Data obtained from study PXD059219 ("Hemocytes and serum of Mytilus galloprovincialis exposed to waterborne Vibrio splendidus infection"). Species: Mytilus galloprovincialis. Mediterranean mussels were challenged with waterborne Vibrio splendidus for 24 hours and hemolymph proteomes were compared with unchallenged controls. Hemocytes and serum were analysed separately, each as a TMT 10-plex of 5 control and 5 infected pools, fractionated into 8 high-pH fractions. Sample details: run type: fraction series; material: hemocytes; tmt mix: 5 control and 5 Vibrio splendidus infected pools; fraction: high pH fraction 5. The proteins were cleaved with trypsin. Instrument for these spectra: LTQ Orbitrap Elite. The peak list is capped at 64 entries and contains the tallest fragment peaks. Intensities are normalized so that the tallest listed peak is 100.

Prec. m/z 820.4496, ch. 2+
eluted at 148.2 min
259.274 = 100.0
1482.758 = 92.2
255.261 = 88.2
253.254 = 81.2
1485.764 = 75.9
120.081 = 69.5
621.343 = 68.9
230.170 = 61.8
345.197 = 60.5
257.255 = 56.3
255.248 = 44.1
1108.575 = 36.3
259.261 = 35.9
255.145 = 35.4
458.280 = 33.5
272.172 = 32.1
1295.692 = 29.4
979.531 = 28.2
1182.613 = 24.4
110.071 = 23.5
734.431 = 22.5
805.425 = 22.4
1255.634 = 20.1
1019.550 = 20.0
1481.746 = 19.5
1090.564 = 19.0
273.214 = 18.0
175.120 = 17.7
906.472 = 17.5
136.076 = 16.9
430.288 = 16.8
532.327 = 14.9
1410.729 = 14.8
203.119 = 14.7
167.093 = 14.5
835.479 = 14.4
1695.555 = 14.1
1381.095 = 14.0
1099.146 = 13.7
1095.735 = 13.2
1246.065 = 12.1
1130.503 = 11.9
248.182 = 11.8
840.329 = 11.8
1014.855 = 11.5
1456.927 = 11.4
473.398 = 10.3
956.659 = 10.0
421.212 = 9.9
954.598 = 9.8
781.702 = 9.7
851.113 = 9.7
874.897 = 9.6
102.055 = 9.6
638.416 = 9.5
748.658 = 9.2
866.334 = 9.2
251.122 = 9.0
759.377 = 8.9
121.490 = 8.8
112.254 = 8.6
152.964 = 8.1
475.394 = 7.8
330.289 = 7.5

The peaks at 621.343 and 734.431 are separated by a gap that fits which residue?
The gap is 113.088, which matches leucine or isoleucine (L/I), residue mass 113.084.

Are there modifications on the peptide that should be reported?
Yes, report a TMT 6/10/11-plex tag on the N-terminus.

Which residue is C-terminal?
Arginine, i.e. R.

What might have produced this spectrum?
1) (+229.16)-DLYITGSEFIPR	99%

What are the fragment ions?
120.081 -> imm(F), 621.343 -> b3, 230.170 -> tag ion, 345.197 -> b1, 1108.575 -> b8, 255.145 -> y2-17, 458.280 -> b2, 272.172 -> y2, 1295.692 -> y11, 979.531 -> b7, 1182.613 -> y10, 734.431 -> b4, 805.425 -> y7, 1255.634 -> b9, 1019.550 -> y9, 1090.564 -> b8-18, 175.120 -> y1, 906.472 -> y8, 136.076 -> imm(Y), 430.288 -> a2, 532.327 -> y4, 835.479 -> b5, 102.055 -> imm(E)

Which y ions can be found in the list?
y1, y2, y4, y7, y8, y9, y10 and y11.

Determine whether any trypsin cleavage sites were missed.
No missed sites.

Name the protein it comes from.
NADH dehydrogenase [ubiquinone] 1 alpha subcomplex subunit 1 (MGAL_10B052905, A0A8B6F900), residues 53 to 64.

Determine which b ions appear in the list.
b1, b2, b3, b4, b5, b7, b8 and b9.